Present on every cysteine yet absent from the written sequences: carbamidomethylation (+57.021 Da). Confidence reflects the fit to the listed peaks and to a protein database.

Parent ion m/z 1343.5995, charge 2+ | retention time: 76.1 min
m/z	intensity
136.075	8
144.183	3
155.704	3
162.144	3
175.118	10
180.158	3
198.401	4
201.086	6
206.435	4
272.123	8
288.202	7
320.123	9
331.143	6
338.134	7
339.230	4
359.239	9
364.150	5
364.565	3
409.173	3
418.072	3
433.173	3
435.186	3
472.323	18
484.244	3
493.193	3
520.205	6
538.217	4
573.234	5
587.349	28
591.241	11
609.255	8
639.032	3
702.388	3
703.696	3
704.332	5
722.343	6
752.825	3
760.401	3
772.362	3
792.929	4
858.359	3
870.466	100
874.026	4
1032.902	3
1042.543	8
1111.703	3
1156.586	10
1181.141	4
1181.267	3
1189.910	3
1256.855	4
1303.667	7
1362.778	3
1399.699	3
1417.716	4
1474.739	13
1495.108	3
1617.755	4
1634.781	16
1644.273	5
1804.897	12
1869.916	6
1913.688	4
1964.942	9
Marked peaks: 870.466: y8, 587.349: y5, 472.323: y4, 591.241: b6-H2O, 175.118: y1, 320.123: b3-H2O, 359.239: y3, 272.123: internal AEA, 136.075: Imm-Y, 609.255: b6, 338.134: b3, 288.202: y2, 520.205: b5-H2O, 331.143: internal LCG, 722.343: b7, 201.086: internal AE, 364.150: internal YAE, 704.332: b7-H2O, 538.217: b5, 409.173: b4, 702.388: y6, 435.186: internal YAEA
Plausible peptides:
* SSYAEALCGLCGNFNGDPADDLALR: 99%
Modified residues: only the fixed ones
Monoisotopic mass: 2685.1799 Da
Precursor mass error: +1.7 ppm
Backbone bonds with an ion: 12 of 24
Protein match: IgGFc-binding protein (FCGBP, Q9Y6R7)
Precursor neutral mass: 2685.184 Da
Stretches of unproven order: S1-Y3, C8-D17, P18-A19

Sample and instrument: Sample source (organism): Homo sapiens. Fragmentation by HCD.